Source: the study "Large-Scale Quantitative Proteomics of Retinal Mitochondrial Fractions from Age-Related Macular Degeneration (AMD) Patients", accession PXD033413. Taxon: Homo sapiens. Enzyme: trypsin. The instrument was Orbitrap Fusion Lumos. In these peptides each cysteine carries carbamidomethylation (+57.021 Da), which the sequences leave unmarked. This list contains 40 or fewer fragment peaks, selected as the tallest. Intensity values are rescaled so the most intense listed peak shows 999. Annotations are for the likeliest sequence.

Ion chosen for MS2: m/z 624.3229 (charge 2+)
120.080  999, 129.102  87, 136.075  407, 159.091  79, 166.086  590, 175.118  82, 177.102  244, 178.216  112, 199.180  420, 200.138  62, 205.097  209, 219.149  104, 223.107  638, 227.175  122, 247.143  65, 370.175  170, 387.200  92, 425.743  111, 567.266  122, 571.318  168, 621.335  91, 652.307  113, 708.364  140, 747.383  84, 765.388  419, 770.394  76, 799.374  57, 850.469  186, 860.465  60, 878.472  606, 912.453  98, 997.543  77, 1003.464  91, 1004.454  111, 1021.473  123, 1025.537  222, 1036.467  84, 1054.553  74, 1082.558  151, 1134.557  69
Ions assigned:
- immonium F, 120.080
- y2, 223.107
- b8, 878.472
- y1, 166.086
- a2, 199.180
- b7, 765.388
- b9, 1025.537
- y2-H2O, 205.097
- y3, 370.175
- b10, 1082.558
- b6, 708.364
- y9, 1021.473
- b2, 227.175
- y9-NH3, 1004.454
- b5, 621.335
- y9-H2O, 1003.464
- b7-H2O, 747.383
- a9, 997.543
- y10, 1134.557
- b8-H2O, 860.465
Peptide: LLQEHSGIFGF
P(correct): 0.99
PTMs: none | Theoretical neutral mass: 1246.6346 Da | Explained intensity: 69% | Source protein: Guanylate kinase (GUK1, Q16774)